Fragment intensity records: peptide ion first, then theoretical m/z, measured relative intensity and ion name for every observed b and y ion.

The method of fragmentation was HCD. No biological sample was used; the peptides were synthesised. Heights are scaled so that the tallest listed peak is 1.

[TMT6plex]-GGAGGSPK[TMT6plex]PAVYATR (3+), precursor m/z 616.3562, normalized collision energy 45
1432.811[0.03] y12
1375.790[0.02] y11
1318.768[0.02] y10
1231.736[0.10] y9
1134.683[0.05] y8
1070.636[0.01] b8
836.975[0.05] b14^2
786.451[0.02] b13^2
780.938[0.03] y14^2
777.425[0.84] y7
750.932[0.04] b12^2
716.909[0.04] y12^2
713.378[0.04] b7
688.398[0.01] y11^2
680.373[0.11] y6
669.401[0.21] b11^2
659.888[0.04] y10^2
619.867[0.58] b10^2
616.325[0.77] b6
609.336[0.12] y5
584.348[0.06] b9^2
567.845[0.02] y8^2
535.822[0.87] b8^2
529.293[0.51] b5
510.267[0.20] y4
472.272[0.24] b4
415.250[0.25] b3
347.204[0.14] y3
344.213[0.24] b2
287.192[0.20] b1
276.167[0.12] y2
175.119[1.00] y1

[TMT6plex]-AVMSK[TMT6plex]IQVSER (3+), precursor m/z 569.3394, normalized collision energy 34
766.450[0.89] b10^2
731.405[0.08] y6
703.405[0.34] y10^2
701.928[0.35] b9^2
658.412[0.49] b8^2
653.871[0.24] y9^2
618.321[0.13] y5
608.878[0.85] b7^2
588.351[0.18] y8^2
544.849[0.59] b6^2
531.316[0.09] b3
490.262[0.07] y4
488.307[0.51] b5^2
400.276[0.16] b2
391.194[0.07] y3
304.162[0.06] y2
301.207[0.21] b1
175.119[1.00] y1

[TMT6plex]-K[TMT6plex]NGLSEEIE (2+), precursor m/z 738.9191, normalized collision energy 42
1216.694[0.05] b7
1087.651[0.11] b6
958.609[0.09] b5
871.577[0.11] b4
758.492[0.18] b3
701.471[0.11] b2
608.851[0.55] b7^2
587.428[0.19] b1
544.329[1.00] b6^2
479.808[0.64] b5^2
436.292[0.54] b4^2
261.145[0.11] y2
148.060[0.17] y1

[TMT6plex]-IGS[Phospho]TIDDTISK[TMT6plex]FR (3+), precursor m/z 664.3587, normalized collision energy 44
1210.663[0.09] y8
1095.636[0.11] y7
980.609[0.13] y6
766.477[0.21] y4
712.901[0.04] y10^2
605.835[0.06] y8^2
548.322[0.56] y7^2
490.808[1.00] y6^2
440.284[0.09] y5^2
400.276[0.26] b2
383.742[0.09] y4^2
343.254[0.44] b1
340.226[0.04] y3^2
322.187[0.12] y2
175.119[0.74] y1

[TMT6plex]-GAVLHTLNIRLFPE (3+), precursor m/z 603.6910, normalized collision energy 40
1239.684[0.03] y10
1102.625[0.19] y9
1001.578[0.18] y8
888.494[0.17] y7
774.451[0.05] y6
707.440[0.03] b5
652.904[0.13] b10^2
574.853[0.03] b9^2
570.381[0.88] b4
518.311[0.06] b8^2
457.297[1.00] b3
404.748[0.11] b6^2
358.229[0.24] b2
354.224[0.14] b5^2
287.192[0.02] b1
245.113[0.38] y2
148.060[0.04] y1
120.081[0.10] F immonium

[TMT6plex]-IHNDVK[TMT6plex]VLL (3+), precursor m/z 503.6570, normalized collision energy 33
800.581[0.03] y5
709.383[0.05] b4
701.512[0.12] y4
632.893[0.15] b7^2
583.858[0.18] y8^2
583.358[0.33] b6^2
480.313[0.20] b2
404.729[0.18] b5^2
355.195[1.00] b4^2
343.254[0.08] b1
297.682[0.18] b3^2
245.186[0.08] y2
240.660[0.08] b2^2

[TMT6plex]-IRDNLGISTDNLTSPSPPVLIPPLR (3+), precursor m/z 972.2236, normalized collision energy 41
1600.942[0.01] y15
1486.899[0.01] y14
1428.764[0.07] b11
1373.815[0.12] y13
1314.721[0.17] b10
1272.767[0.14] y12
1199.695[0.02] b9
1185.735[0.34] y11
1098.647[0.03] b8
1088.683[0.10] y10
1011.615[0.07] b7
1001.651[0.28] y9
957.510[0.01] b16^2
904.598[0.31] y8
898.531[0.12] b6
865.468[0.02] b14^2
841.509[0.03] b5
821.952[0.03] b13^2
807.545[0.10] y7
771.428[0.09] b12^2
728.425[0.05] b4
714.886[0.60] b11^2
708.477[0.20] y6
657.864[0.92] b10^2
614.382[0.14] b3
600.351[0.06] b9^2
595.393[0.17] y5
549.827[0.11] b8^2
506.311[0.14] b7^2
501.329[0.19] y9^2
499.355[0.04] b2
482.309[1.00] y4
452.803[0.04] y8^2
449.769[0.18] b6^2
421.258[0.02] b5^2
385.256[0.07] y3
364.716[0.05] b4^2
343.254[0.05] b1
307.695[0.07] b3^2
288.203[0.02] y2
250.181[0.01] b2^2
241.658[0.01] y4^2
175.119[0.20] y1

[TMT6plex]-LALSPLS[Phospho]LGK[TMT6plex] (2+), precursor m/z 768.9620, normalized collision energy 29
1194.670[0.07] y9
1010.548[0.15] y7
923.516[0.23] y6
824.544[0.13] b6
614.407[1.00] b4
546.381[0.55] y3
527.375[0.77] b3
462.262[0.05] y6^2
433.297[0.31] y2
414.291[0.51] b2
376.276[0.31] y1
343.254[0.54] b1

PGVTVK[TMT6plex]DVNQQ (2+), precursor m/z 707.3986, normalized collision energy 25
1267.721[0.05] b10
1259.716[0.05] y9
1160.647[0.19] y8
1139.662[0.23] b9
1059.600[0.13] y7
1025.619[0.45] b8
960.531[0.41] y6
926.551[0.33] b7
811.524[0.37] b6
658.872[0.07] y10^2
634.364[1.00] b10^2
630.361[0.03] y9^2
603.273[0.11] y5
580.827[0.11] y8^2
570.335[0.27] b9^2
513.313[0.17] b8^2
488.246[0.12] y4
463.779[0.15] b7^2
454.266[0.14] b5
406.266[0.08] b6^2
389.178[0.48] y3
355.198[0.15] b4
275.135[0.28] y2
254.150[0.29] b3
155.081[0.19] b2
147.076[0.18] y1

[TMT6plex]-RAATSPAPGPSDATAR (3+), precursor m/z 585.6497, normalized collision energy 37
1126.549[0.01] y12
1039.517[0.08] y11
1038.589[0.05] b9
942.464[0.13] y10
884.515[0.52] b7
871.427[1.00] y9
813.478[0.05] b6
790.915[0.01] b15^2
774.374[0.79] y8
755.397[0.03] b14^2
717.353[0.40] y7
716.425[0.17] b5
704.873[0.03] b13^2
669.354[0.16] b12^2
629.393[0.03] b4
620.300[0.22] y6
611.841[0.02] b11^2
533.268[0.12] y5
519.798[0.18] b9^2
491.288[0.07] b8^2
471.736[0.02] y10^2
442.761[0.74] b7^2
436.217[0.57] y9^2
418.241[0.41] y4
407.243[0.28] b6^2
387.691[0.05] y8^2
386.271[0.02] b1
359.180[0.35] y7^2
358.716[0.18] b5^2
347.204[0.04] y3
315.200[0.04] b4^2
264.676[0.01] b3^2
246.156[0.02] y2
175.119[0.13] y1

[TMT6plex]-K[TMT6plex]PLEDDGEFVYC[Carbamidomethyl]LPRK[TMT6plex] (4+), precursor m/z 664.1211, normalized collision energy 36
1497.809[0.04] y10
1342.725[0.08] b8
1311.745[0.04] y8
1164.676[0.08] y7
1156.661[0.04] b6
1065.608[0.18] y6
1061.550[0.02] b14^2
1034.025[0.98] y15^2
985.498[0.12] y14^2
956.482[0.08] b12^2
928.956[0.35] y13^2
902.544[0.10] y5
876.466[0.16] b11^2
864.435[0.41] y12^2
806.921[0.61] y11^2
794.935[0.63] b10^2
760.070[0.04] b15^3
749.408[1.00] y10^2
745.401[0.86] b9^2
742.514[0.04] y4
720.897[0.10] y9^2
689.685[0.14] y15^3
671.866[0.88] b8^2
656.376[0.43] y8^2
629.430[0.12] y3
607.345[0.16] b7^2
587.428[0.39] b1
582.842[0.16] y7^2
578.834[0.92] b6^2
533.307[0.16] y6^2
521.321[0.75] b5^2
463.807[0.29] b4^2
451.776[0.06] y5^2
399.286[0.20] b3^2
376.276[0.33] y1
371.760[0.08] y4^2
342.744[0.06] b2^2
315.218[0.08] y3^2
294.218[0.80] b1^2

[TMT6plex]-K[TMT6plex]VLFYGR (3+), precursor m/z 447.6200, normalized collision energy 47
754.425[0.20] y6
686.497[0.07] b2
655.356[0.21] y5
587.428[0.14] b1
542.272[0.28] y4
473.828[0.09] b4^2
400.294[0.83] b3^2
395.204[0.26] y3
343.752[0.96] b2^2
294.218[0.74] b1^2
232.140[0.24] y2
175.119[1.00] y1